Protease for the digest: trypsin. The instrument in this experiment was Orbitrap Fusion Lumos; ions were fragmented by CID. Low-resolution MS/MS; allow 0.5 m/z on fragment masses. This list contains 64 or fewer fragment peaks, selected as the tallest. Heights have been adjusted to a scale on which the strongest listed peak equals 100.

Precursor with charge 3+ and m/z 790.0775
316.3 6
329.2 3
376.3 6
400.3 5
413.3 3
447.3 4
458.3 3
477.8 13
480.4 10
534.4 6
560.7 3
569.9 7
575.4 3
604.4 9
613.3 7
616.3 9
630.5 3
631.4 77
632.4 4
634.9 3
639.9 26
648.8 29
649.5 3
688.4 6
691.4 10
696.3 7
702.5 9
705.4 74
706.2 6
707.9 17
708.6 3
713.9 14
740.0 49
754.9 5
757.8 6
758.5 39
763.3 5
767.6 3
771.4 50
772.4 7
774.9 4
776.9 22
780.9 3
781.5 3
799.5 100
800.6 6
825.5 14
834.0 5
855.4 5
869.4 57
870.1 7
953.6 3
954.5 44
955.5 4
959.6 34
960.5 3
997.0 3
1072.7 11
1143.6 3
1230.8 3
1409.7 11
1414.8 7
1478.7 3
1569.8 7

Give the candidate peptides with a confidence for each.
(+229.16)-GC(+57.02)QLHEPSSALC(+57.02)PAPSAK(+229.16), secure

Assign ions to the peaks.
316.3 y4 2+, 376.3 y1, 400.3 y6 2+, 413.3 b5 2+, 477.8 b6 2+, 480.4 y7 2+, 534.4 y3, 569.9 b8 2+, 575.4 b3, 604.4 b9-H2O 2+, 631.4 y4, 632.4 y4 13C, 639.9 b10-H2O 2+, 648.8 b10 2+, 688.4 b4, 696.3 b11-H2O 2+, 702.5 y5, 705.4 b11 2+, 707.9 y12 2+, 781.5 y6-H2O, 799.5 y6, 800.6 y6 13C, 825.5 b5, 834.0 b13 2+, 869.4 b14 2+, 954.5 b6, 955.5 b6 13C, 959.6 y7, 960.5 y7 13C, 997.0 b17 2+, 1072.7 y8, 1143.6 y9, 1230.8 y10, 1409.7 b11, 1414.8 y12, 1569.8 b12

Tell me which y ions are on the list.
y1, y3, y4, y5, y6, y7, y8, y9, y10 and y12.

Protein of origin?
RIMS-binding protein 3A (RIMBP3, Q9UFD9), residues 1417 to 1434; it is shared, with other genes numbering 2.

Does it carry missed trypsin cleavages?
Missed cleavages: none.

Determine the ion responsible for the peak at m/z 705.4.
Identity of m/z 705.4: b11 2+ - the first 11 residues (GCQLHEPSSAL), charge 2+.